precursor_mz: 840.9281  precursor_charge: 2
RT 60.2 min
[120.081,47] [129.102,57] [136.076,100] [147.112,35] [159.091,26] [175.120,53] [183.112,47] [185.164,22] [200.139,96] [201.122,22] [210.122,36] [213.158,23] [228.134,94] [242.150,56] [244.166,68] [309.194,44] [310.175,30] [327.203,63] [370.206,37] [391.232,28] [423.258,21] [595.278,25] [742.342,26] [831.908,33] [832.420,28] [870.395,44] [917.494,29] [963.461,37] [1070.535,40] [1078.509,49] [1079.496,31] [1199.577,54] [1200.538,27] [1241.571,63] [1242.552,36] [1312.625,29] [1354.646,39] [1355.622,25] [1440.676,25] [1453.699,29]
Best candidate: QVVLYDSVEDAAFPK, probability 0.99
Mods: none; Error: +0.6 ppm; Bond coverage: 8 of 14; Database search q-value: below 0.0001; Measured neutral mass: 1679.842 Da; Order not shown by the fragments: Q1-V2, S7-A12
Peak labels: 120.081 imm. F | 129.102 y1-H2O | 136.076 imm. Y | 147.112 y1 | 185.164 int. VL-CO | 200.139 a2 | 210.122 b2-H2O | 213.158 int. VL | 228.134 b2 | 244.166 y2 | 309.194 b3-H2O | 310.175 b3-NH3 | 327.203 b3 | 391.232 y3 | 423.258 b4-NH3 | 831.908 parent-H2O^2 | 832.420 parent-NH3^2 | 963.461 y9 | 1078.509 y10 | 1241.571 y11 | 1354.646 y12 | 1453.699 y13

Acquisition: Source organism: Maribacter sp. MAR_2009_72. Recorded for this sample: strain: MAR_2009_72 (DSM 29384); material: cells; medium: HaHa_100V with 0.3 g/L casamino acids; treatment: galactose; dose: 2 g/L; time: harvest at OD600 0.25. Digestion protease: trypsin. MS/MS on Q Exactive HF, fragmentation by HCD.